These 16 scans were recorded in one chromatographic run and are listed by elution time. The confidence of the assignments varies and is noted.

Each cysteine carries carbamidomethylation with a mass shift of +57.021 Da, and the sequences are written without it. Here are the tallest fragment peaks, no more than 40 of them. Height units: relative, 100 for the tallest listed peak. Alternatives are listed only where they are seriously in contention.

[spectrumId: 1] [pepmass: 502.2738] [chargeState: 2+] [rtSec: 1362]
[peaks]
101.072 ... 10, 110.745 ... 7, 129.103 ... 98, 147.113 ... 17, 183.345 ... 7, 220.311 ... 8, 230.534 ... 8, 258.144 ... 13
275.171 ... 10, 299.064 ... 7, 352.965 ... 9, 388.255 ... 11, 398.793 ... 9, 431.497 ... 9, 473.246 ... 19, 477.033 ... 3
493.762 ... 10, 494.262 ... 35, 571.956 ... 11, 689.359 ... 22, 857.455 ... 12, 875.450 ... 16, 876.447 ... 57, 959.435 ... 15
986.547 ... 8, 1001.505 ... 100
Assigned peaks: 147.113: y(1) | 275.171: y(2) | 689.359: y(5) | 875.450: y(6) | 129.103: y(1)-H2O | 258.144: y(2)-NH3 | 493.762: prec-NH3 2+ | 101.072: immonium Q
Candidates: {"KWREEQK": "fairly confident, 85%"}
Modifications: none; Bond coverage: 4 of 6; Protein match: Clathrin light chain (Clc, Q9VWA1); Order taken from the database: R3-E5

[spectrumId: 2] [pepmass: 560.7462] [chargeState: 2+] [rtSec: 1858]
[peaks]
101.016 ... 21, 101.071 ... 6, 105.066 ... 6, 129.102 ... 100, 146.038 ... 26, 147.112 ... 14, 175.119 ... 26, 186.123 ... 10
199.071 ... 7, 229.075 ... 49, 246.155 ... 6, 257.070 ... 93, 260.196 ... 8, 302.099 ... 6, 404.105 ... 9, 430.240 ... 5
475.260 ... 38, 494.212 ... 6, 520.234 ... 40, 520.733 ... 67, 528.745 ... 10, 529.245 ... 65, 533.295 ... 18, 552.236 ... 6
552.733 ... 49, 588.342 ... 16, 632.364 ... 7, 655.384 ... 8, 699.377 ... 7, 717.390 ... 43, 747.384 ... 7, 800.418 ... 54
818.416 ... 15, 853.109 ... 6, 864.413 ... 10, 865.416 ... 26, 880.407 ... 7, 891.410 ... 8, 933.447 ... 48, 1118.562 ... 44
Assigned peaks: no assignments
Candidates: none found

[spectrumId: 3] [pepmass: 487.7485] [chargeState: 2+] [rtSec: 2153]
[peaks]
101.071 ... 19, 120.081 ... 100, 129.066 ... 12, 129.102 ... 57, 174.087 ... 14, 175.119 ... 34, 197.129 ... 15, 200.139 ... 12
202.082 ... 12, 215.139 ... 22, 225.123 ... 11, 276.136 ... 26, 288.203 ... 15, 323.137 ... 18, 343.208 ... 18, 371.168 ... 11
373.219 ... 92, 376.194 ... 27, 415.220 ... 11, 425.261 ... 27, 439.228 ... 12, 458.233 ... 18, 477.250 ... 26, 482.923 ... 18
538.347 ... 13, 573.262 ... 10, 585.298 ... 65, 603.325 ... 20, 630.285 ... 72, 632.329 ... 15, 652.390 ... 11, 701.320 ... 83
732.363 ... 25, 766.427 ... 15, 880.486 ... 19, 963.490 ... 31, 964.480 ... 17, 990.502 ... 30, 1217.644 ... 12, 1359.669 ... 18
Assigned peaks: 175.119: y(1) | 288.203: y(2) | 425.261: y(3) | 585.298: y(4) | 732.363: y(5) | 120.081: immonium F
Candidates: {"KNFCHIR": "fairly confident, 85%", "ELENLSNR": "doubtful, 10%"}
Another sequence also explains some of the peaks.
Modifications: only the fixed ones; Bond coverage: 5 of 6; Order taken from the database: K1-N2

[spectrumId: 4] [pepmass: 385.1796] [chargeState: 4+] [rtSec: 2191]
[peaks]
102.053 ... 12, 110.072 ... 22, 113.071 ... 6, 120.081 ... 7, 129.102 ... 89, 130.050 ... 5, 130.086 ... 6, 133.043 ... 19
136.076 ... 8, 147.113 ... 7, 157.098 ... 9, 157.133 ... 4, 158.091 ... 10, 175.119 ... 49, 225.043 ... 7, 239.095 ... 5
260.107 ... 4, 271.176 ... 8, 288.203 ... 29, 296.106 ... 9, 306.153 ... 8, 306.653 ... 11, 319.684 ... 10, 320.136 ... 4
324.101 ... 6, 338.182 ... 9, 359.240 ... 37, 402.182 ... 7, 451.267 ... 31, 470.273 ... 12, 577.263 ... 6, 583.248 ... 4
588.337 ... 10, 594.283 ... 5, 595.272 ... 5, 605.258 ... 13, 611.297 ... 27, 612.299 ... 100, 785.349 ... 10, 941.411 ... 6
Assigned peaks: 175.119: y(1) | 288.203: y(2) | 359.240: y(3) | 260.107: b(2) | 605.258: b(5) | 402.182: b(7) 2+ | 158.091: y(1)-NH3 | 271.176: y(2)-NH3 | 470.273: y(4)-H2O | 785.349: b(7)-H2O | 577.263: a(5) | 110.072: immonium H | 133.043: immonium C(cam)
Candidates: {"VCHAHPTCSEALR": "fairly confident, 95%"}
Modifications: only the fixed ones; Bond coverage: 6 of 12; Protein match: Dihydrolipoyl dehydrogenase (Dld, Q9VVL7); Order taken from the database: V1-C2, H3-H5, P6-T7, C8-E10

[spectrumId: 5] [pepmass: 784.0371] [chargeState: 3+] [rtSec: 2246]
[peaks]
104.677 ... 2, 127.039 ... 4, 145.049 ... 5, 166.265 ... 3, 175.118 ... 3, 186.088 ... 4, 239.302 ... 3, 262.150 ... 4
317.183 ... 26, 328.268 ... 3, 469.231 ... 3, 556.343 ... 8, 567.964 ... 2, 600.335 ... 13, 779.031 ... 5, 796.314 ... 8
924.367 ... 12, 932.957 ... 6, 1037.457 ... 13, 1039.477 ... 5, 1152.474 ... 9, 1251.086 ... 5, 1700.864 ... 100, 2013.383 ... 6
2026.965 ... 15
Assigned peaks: no assignments
Candidates: no reliable match

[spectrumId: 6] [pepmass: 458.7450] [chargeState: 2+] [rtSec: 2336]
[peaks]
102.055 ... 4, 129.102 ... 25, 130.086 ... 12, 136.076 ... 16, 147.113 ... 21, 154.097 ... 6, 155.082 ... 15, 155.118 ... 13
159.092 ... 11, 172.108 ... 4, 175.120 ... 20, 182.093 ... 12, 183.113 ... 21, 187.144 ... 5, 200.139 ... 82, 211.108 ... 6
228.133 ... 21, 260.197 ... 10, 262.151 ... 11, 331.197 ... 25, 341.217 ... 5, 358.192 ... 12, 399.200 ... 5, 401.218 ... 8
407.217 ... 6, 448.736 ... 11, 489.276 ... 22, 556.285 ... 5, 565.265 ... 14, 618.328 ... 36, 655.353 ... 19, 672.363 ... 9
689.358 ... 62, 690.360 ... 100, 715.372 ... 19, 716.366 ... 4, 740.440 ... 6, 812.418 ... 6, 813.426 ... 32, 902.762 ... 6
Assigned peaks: 175.120: y(1) | 262.151: y(2) | 489.276: y(4) | 618.328: y(5) | 689.358: y(6) | 228.133: b(2) | 655.353: b(6) | 211.108: b(2)-NH3 | 200.139: a(2) | 102.055: immonium E
Candidates: {"NLAENISR": "fairly confident, 85%"}
Modifications: none; Bond coverage: 5 of 7; Order taken from the database: N1-L2, N5-I6

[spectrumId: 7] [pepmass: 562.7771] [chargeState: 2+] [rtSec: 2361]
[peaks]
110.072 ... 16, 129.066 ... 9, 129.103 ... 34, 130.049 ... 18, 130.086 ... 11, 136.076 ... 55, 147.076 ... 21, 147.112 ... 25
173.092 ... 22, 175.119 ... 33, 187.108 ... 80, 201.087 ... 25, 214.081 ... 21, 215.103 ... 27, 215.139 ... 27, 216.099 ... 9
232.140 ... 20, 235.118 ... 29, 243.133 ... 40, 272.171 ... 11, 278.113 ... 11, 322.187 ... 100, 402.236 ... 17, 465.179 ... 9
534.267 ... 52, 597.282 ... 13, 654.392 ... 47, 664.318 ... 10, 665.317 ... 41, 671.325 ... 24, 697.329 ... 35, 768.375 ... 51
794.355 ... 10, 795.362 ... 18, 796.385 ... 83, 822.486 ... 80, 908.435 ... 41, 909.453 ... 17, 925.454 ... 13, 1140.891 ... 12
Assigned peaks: 175.119: y(1) | 322.187: y(2) | 534.267: y(4) | 671.325: y(5) | 768.375: y(6) | 243.133: b(2) | 215.139: a(2) | 110.072: immonium H
Candidates: {"IENPHPDFR": "fairly confident, 95%"}
Modifications: none; Bond coverage: 6 of 8; Order taken from the database: I1-E2, P6-D7

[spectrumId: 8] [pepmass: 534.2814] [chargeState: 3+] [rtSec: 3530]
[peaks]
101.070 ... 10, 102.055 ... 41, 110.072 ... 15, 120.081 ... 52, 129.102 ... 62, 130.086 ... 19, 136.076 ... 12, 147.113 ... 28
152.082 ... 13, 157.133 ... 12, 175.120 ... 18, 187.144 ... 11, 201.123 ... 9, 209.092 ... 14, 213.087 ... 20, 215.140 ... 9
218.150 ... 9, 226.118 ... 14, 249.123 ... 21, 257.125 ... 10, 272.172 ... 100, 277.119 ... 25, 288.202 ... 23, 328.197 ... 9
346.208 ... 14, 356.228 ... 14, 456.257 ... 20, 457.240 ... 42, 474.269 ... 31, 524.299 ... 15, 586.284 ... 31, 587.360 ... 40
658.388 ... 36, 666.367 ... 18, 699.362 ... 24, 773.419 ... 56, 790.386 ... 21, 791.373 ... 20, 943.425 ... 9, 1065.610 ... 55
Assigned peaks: 147.113: y(1) | 218.150: y(2) | 346.208: y(3) | 474.269: y(4) | 587.360: y(5) | 658.388: y(6) | 773.419: y(7) | 356.228: b(3) | 129.102: y(1)-H2O | 130.086: y(1)-NH3 | 201.123: y(2)-NH3 | 328.197: y(3)-H2O | 456.257: y(4)-H2O | 457.240: y(4)-NH3 | 226.118: b(2)-NH3 | 101.070: immonium Q | 102.055: immonium E
Candidates: {"NKLNDLEDALQQAK as its M+1 isotope": "fairly confident, 90%"}
Modifications: none; Bond coverage: 8 of 13; Order taken from the database: N1-L3, N4-E7

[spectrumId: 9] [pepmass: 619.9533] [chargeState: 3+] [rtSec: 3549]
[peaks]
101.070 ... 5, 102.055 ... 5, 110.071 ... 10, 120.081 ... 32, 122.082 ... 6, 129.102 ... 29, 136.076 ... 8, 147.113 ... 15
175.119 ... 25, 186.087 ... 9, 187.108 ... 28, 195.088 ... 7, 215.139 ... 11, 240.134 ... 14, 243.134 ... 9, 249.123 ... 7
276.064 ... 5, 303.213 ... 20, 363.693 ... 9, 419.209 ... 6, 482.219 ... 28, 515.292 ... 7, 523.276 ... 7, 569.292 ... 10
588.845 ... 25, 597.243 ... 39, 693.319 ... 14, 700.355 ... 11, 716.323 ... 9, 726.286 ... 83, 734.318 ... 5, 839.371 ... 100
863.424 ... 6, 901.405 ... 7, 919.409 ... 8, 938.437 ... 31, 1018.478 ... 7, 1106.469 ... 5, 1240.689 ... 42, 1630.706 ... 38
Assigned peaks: 175.119: y(1) | 482.219: y(3) | 597.243: y(4) | 726.286: y(5) | 839.371: y(6) | 938.437: y(7) | 919.409: b(8) | 1018.478: b(9) | 240.134: b(2)-H2O | 569.292: b(5)-H2O | 716.323: b(6)-H2O | 901.405: b(8)-H2O | 102.055: a(1) | 186.087: int(GQ) | 215.139: int(EL-CO) | 243.134: int(EL) | 276.064: int(DC) | 101.070: immonium Q | 120.081: immonium F
Candidates: {"EKSELM[Oxidation]GQVLEDCFR as its M+1 isotope": "fairly confident, 90%"}
Modifications: oxidation on M6; Bond coverage: 6 of 14; Order taken from the database: E1-Q8, C13-F14

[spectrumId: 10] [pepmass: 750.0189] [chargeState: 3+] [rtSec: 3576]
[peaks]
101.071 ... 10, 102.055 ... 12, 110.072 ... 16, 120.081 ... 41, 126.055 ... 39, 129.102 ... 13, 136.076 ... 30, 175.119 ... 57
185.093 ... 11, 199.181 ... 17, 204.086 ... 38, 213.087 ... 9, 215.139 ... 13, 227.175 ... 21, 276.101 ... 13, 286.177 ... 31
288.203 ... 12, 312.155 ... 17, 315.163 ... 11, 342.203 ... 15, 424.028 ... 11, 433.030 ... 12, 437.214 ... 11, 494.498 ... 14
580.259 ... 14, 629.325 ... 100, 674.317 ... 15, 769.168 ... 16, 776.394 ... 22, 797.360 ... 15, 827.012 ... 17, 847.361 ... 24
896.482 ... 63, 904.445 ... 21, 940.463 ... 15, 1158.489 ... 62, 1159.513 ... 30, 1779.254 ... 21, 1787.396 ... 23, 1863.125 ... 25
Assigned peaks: no assignments
Candidates: no reliable match

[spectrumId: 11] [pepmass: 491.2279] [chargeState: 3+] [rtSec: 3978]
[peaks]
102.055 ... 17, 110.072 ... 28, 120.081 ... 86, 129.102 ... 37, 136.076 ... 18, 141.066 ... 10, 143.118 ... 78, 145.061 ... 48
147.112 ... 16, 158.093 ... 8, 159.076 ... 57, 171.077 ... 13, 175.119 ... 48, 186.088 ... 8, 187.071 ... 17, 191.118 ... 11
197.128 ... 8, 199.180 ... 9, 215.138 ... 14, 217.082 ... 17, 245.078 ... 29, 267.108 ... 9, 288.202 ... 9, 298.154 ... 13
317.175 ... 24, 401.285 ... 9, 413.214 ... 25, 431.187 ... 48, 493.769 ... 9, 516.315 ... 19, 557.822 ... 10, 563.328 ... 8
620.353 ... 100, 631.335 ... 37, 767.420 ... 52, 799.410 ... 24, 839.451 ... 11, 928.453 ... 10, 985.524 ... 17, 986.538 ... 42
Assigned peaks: 147.112: y(1) | 413.214: y(3) | 799.410: y(6) | 928.453: y(7) | 187.071: b(2) | 129.102: y(1)-H2O | 159.076: a(2) | 102.055: immonium E | 110.072: immonium H
Candidates: {"DADELESWIHEK": "fairly confident, 90%"}
Modifications: none; Bond coverage: 5 of 11; Protein match: Spectrin alpha chain (alpha-Spec, P13395); Order taken from the database: D1-A2, D3-L5, S7-I9, H10-E11

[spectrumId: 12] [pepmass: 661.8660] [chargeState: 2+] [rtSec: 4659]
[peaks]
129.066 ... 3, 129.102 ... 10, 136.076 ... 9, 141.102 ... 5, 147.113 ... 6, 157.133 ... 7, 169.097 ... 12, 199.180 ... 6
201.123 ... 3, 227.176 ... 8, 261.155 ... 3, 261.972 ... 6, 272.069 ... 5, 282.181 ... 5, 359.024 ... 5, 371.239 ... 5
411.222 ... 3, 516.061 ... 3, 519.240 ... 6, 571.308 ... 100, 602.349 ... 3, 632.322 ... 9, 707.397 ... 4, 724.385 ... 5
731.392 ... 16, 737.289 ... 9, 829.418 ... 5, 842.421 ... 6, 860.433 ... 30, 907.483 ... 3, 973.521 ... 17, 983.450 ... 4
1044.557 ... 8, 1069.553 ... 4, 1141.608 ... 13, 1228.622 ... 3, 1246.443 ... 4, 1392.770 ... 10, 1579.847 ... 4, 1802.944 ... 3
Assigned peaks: no assignments
Candidates: no peptide assigned

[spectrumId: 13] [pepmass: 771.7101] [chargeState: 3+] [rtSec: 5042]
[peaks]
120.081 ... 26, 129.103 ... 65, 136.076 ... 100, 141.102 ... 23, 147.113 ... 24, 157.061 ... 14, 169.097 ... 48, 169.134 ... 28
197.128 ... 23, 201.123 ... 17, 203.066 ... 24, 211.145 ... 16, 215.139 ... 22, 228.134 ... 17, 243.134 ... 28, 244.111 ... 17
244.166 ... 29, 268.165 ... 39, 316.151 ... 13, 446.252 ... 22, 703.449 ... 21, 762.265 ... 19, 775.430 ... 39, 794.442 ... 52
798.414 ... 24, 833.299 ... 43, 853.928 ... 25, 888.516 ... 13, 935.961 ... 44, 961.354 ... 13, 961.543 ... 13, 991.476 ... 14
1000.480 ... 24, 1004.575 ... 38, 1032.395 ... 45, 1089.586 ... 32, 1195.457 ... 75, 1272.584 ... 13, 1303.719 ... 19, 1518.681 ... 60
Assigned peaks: no assignments
Candidates: unassigned

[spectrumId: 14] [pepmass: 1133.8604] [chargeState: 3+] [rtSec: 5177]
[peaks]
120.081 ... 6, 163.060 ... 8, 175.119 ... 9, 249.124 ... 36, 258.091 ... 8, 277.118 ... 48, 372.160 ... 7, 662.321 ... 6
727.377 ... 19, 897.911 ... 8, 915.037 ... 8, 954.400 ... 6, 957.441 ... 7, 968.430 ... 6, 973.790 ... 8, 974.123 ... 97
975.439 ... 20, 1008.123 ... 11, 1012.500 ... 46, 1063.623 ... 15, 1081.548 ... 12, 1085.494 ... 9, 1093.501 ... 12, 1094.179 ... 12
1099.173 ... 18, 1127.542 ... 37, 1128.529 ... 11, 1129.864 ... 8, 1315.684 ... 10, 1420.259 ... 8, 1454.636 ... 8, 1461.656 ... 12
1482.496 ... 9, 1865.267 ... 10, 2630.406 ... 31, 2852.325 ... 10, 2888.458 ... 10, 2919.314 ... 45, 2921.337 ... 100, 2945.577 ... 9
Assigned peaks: no assignments
Candidates: no reliable match

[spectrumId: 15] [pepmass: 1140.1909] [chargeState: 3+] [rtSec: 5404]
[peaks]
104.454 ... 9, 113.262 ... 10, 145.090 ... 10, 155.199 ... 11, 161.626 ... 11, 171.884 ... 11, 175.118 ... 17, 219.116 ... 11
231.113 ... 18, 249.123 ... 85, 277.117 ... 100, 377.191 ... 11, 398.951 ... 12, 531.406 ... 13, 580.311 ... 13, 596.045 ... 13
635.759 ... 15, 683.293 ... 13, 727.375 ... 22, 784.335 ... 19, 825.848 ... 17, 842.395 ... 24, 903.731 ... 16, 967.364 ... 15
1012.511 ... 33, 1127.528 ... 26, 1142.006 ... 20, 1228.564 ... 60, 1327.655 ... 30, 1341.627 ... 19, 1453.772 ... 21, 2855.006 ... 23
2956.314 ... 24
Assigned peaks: no assignments
Candidates: no peptide assigned

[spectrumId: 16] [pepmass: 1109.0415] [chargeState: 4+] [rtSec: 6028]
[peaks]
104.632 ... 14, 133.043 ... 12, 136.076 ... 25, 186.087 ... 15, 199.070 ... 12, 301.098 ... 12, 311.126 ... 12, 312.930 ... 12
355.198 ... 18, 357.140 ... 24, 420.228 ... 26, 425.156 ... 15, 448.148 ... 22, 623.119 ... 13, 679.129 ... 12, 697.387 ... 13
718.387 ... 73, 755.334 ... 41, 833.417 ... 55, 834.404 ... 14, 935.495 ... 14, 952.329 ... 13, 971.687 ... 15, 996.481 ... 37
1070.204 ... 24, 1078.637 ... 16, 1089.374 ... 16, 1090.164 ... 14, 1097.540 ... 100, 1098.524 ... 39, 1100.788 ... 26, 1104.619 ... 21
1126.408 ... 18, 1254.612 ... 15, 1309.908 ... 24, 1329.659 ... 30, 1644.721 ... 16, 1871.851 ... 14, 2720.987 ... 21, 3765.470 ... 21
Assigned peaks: 420.228: y(3) | 718.387: y(7) | 833.417: y(8) | 996.481: y(9) | 1097.540: y(10) | 448.148: b(4) | 755.334: b(7) | 301.098: b(3)-H2O | 186.087: int(GQ) | 697.387: int(PPIFLE) | 133.043: immonium C(cam) | 136.076: immonium Y
Candidates: {"ASCEPPIFLELSYYGTCAEERPIVLVGQGVTYDAGGLCLK": "tentative, 60%"}

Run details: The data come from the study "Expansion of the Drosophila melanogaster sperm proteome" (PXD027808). Organism(s): Drosophila melanogaster. Sperm in LDS buffer with reducing agent, 1D SDS-PAGE, in-gel trypsin digestion; nano C18 EASY-spray column, 120 min acetonitrile gradient; Q Exactive, data-dependent Top 20 MS/MS. Experimental condition: strain: w1118; material: sperm from seminal vesicles; time: 7 days old; medium: cornmeal medium. Protein cleavage by trypsin. Measured on Q Exactive.